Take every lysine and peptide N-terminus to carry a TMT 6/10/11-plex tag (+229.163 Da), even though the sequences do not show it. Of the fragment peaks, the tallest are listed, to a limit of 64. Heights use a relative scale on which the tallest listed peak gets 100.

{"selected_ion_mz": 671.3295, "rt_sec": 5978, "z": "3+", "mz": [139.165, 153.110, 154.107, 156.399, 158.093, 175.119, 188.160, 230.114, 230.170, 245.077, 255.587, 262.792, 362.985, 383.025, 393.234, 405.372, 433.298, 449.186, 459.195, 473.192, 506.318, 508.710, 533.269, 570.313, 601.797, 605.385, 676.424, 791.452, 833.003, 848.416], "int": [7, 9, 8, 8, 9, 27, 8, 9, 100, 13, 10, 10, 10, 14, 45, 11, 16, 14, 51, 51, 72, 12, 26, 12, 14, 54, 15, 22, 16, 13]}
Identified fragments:
mz,ion
158.093,y1-NH3
175.119,y1
230.114,int. TQ
230.170,tag ion
245.077,int. DE
393.234,b1
506.318,b2
533.269,y4
605.385,b3
676.424,b4
791.452,b5
848.416,y7
Sequence: YLVADEDEESVTQER
Confidence: 99%
Calculated mass: 2010.9585 Da; Precursor error: +4.1 ppm; Backbone bonds with an ion: 8 of 14; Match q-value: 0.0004; Species: Arabidopsis thaliana; Measured neutral mass: 2010.967 Da

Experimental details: Taxonomy: Arabidopsis thaliana. Experimental condition: material: leaf thylakoid membrane; extract: phosphopeptides (Fe3+-NTA IMAC enrichment); fraction: 03. Proteins were cut into peptides with trypsin. Instrument used: Q Exactive.